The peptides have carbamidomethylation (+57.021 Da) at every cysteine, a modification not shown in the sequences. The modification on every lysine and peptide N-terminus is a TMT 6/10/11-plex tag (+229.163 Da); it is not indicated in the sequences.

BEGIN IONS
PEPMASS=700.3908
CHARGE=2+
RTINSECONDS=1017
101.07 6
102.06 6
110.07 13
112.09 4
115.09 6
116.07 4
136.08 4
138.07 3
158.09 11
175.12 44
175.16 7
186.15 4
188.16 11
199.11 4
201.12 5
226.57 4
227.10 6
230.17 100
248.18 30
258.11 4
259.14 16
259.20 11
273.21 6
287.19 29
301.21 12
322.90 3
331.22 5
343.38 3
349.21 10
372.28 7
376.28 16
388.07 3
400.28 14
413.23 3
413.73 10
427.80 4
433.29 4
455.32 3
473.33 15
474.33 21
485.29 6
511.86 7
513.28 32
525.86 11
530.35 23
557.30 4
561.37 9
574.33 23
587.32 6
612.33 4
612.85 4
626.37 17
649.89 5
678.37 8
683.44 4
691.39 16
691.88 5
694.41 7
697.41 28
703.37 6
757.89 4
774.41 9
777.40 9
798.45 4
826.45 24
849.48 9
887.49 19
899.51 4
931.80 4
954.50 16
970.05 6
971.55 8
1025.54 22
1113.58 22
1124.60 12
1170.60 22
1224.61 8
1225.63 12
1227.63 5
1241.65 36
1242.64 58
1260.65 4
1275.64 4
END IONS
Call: GPELAEQAVTR
Confidence: near certain
Other possibilities: -
Elemental formula: C57[13C]4H103N16[15N]O20 | Monoisotopic mass: 1398.7670 Da | Precursor error: +0.0 ppm | Explained intensity: 48% | Protein: peptidylprolyl isomerase (FKBP15, A0A8V1AII9) | Order not shown by the fragments: P2-E3
Assigned peaks:
- 230.17: whole tag
- 175.12: y1
- 513.28: b3
- 287.19: b1
- 697.41: b5
- 826.45: b6
- 574.33: y5
- 1113.58: y10
- 1025.54: b8
- 887.49: y8
- 626.37: b4
- 954.50: b7
- 691.39: prec-H2O²⁺
- 259.14: y2-NH3
- 1124.60: b9
- 259.20: a1
- 158.09: y1-NH3
- 774.41: y7
- 101.07: imm Q
- 102.06: imm E
- 485.29: a3
- 703.37: y6
- 691.88: prec-NH3²⁺
- 798.45: a6
- 557.30: y10²⁺
- 112.09: imm R-NH3

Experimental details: organism=Gallus gallus. Conditions of this sample: strain: specific-pathogen-free chicken; material: bursa of Fabricius; fraction: 5. The digesting enzyme was trypsin. The peptide ions were fragmented by HCD; the mass spectrometer was Q Exactive Plus.